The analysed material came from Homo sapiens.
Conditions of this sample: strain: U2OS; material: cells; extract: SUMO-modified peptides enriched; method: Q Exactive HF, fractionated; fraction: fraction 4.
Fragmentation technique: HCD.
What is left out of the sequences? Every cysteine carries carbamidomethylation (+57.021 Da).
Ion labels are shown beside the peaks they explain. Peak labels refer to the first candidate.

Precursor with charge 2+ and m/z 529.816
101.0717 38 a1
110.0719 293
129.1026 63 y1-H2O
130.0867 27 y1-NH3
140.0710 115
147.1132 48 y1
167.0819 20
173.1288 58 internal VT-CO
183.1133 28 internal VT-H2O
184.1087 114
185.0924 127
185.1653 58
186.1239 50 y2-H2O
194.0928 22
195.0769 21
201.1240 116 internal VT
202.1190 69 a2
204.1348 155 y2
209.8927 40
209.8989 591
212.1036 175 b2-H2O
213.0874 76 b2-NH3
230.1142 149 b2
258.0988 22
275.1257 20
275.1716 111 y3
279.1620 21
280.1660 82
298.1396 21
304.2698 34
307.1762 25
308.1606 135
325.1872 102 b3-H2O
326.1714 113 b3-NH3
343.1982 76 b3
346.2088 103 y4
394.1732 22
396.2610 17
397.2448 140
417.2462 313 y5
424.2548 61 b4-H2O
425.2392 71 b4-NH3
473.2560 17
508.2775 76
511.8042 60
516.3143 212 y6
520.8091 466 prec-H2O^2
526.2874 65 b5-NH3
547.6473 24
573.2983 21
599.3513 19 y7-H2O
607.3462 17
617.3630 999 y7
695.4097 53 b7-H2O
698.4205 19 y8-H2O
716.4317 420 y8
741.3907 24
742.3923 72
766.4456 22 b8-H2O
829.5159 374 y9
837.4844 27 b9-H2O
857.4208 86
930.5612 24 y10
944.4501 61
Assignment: QTLVTVAAAGK 99%
Chemical formula: C46H83N13O15
Theoretical neutral mass: 1057.6132 Da
Intensity explained: 66%
Bonds covered: 10 of 10
Organism: Homo sapiens